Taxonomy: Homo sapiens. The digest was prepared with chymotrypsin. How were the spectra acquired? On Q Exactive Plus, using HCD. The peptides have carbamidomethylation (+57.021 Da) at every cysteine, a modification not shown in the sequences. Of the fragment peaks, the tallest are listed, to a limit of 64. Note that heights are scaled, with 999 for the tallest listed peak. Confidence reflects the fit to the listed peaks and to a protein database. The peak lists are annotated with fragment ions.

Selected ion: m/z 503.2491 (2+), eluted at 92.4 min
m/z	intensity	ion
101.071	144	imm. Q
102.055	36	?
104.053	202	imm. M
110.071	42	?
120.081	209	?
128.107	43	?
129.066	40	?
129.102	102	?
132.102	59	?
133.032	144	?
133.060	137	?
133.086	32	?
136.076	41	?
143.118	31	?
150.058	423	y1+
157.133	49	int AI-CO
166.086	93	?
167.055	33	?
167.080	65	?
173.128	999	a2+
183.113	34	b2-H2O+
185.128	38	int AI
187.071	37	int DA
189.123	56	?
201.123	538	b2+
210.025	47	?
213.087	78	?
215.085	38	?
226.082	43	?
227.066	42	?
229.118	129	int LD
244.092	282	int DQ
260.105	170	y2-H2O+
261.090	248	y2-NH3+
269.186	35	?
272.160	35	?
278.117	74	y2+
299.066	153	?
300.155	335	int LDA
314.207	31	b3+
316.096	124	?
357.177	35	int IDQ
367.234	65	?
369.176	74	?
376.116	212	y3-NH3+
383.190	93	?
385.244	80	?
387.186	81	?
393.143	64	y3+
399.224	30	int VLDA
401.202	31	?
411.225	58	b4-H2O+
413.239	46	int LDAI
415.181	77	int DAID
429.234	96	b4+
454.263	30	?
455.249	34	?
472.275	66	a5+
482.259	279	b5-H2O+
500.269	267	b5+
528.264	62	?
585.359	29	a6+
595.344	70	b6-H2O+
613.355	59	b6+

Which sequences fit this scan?
1) TVLDAIDQM [high, 99%]

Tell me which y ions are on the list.
y1, y2 and y3.